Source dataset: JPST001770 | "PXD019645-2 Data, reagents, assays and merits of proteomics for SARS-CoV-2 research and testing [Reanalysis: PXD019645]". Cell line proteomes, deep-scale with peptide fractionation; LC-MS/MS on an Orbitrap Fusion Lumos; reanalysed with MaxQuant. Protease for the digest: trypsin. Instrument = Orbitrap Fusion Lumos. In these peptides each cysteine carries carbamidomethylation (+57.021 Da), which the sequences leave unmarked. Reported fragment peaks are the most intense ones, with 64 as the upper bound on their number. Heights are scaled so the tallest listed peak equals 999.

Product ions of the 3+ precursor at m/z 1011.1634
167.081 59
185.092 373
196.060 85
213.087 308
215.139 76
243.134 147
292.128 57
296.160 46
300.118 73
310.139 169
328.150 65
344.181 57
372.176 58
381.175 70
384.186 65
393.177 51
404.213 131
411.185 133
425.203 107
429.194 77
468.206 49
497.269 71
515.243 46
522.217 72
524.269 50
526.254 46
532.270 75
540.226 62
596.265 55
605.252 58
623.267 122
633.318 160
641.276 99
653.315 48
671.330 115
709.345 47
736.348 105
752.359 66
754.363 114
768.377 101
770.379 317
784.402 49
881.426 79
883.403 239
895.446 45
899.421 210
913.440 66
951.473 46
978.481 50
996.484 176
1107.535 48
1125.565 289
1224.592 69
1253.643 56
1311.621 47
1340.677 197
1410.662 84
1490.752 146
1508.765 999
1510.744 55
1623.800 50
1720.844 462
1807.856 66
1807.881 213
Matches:
1) DPPTETLELEVSPDPASQILEHTQGAEK | confident
Formula: C130H207N33O50
Calculated monoisotopic mass: 3030.4670 Da
Error: +0.5 ppm
Cleavages seen: 19 of 27
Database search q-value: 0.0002
Observed mass: 3030.468 Da
Stretches of unproven order: D1-P2, E10-V11, P15-A16, Q18-L20, G25-K28
Peak identities:
167.081 59 none
185.092 373 a2+
196.060 85 none
213.087 308 b2+
215.139 76 internal TL
243.134 147 internal LE
292.128 57 b3-H2O+
296.160 46 internal PPT
300.118 73 internal SPD
310.139 169 b3+
328.150 65 internal PTE
344.181 57 internal ETL
372.176 58 internal ELE
381.175 70 internal PDPA
384.186 65 internal PASQ
393.177 51 b4-H2O+
404.213 131 y4+
411.185 133 b4+
425.203 107 internal PPTE
429.194 77 internal PTET
468.206 49 internal PDPAS
497.269 71 internal PASQI
515.243 46 y5-NH3+
522.217 72 b5-H2O+
524.269 50 none
526.254 46 none
532.270 75 y5+
540.226 62 b5+
596.265 55 internal PDPASQ
605.252 58 none
623.267 122 b6-H2O+
633.318 160 y6+
641.276 99 b6+
653.315 48 none
671.330 115 none
709.345 47 none
736.348 105 b7-H2O+
752.359 66 y7-H2O+
754.363 114 b7+
768.377 101 none
770.379 317 y7+
784.402 49 none
881.426 79 none
883.403 239 b8+
895.446 45 y17-H2O++
899.421 210 y8+
913.440 66 none
951.473 46 none
978.481 50 b9-H2O+
996.484 176 b9+
1107.535 48 none
1125.565 289 none
1224.592 69 b11+
1253.643 56 y11+
1311.621 47 b12+
1340.677 197 y12+
1410.662 84 none
1490.752 146 y14-H2O+
1508.765 999 y14+
1510.744 55 none
1623.800 50 y15+
1720.844 462 y16+
1807.856 66 none
1807.881 213 y17+